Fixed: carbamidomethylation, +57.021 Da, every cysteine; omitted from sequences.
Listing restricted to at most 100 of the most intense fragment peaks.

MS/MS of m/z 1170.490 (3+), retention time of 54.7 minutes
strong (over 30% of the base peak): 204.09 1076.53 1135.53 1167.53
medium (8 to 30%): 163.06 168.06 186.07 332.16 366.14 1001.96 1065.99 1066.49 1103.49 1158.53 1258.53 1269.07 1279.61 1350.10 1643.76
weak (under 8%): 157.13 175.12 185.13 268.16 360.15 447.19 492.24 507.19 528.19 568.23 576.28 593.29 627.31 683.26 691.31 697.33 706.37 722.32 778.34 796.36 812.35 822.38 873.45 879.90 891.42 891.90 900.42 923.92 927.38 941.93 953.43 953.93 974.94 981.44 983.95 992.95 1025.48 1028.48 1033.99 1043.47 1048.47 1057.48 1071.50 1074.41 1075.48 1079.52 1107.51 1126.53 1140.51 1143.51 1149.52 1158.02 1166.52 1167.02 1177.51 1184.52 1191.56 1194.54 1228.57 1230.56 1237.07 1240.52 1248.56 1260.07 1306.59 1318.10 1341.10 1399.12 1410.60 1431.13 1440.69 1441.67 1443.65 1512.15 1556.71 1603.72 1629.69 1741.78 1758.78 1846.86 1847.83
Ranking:
- ALM[Oxidation]PFDSLHDDPCLLTN[Glycan:HexNAc2Hex6]R [good, 90%]
Mods: oxidation on M3 and an N-glycan of composition HexNAc2Hex6 on N17
Molecular formula: C143H229N27O70S2
Calculated mass: 3508.4631 Da
Matched intensity: 50%
Bond coverage: 11 of 17
Protein match: Myeloperoxidase (Mpo, P11247)
Residues: 349-366
Residues whose order the peaks leave open: A1-L2, P4-F5, P12-L15, T16-N17
Explained peaks:
y1	175.12
y7	873.45
y12	1440.69
y15^2	900.42
b2	185.13
b3	332.16
b5	576.28
b6	691.31
b7	778.34
b8	891.42
b9	1028.48
b10	1143.51
b11	1258.53
b15	1741.78
y15-17^2	891.90
b3-64	268.16
b6-64	627.31
b10-64	1079.52
b11-64	1194.54
b11-18	1240.52
a2	157.13
ox HexNAc-2H2O	168.06
ox HexNAc-H2O	186.07
ox HexNAc	204.09
ox HexHexNAc	366.14
ox Hex2HexNAc	528.19
Y0^2	1065.99
Y1^2	1167.53
Y2^2	1269.07
Y3^2	1350.10
Y4^2	1431.13
Y5^2	1512.15
int. PFD	360.15
int. PFDS	447.19
int. M[Oxidation]PFD	507.19
int. PFDSLH	697.33
Y0^2 M+1	1066.49

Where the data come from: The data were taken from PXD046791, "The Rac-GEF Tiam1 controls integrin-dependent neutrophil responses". Derived from Mus musculus. The study asks how the Rac-GEF Tiam1 controls neutrophil adhesion, migration and effector responses. Proteins binding nucleotide-free GST-Rac1-G15A were pulled down from fMLP-stimulated wild type and Tiam1 knockout mouse neutrophils and identified by mass spectrometry. Recorded for this sample: material: neutrophils; treatment: fMLP; bait GST-Rac1-G15A; extract: GST-Rac1-G15A pull-down, high-pH reversed-phase fractions. The proteins underwent trypsin digestion. Peptides were fragmented with HCD and the spectra were recorded on Orbitrap Fusion Lumos.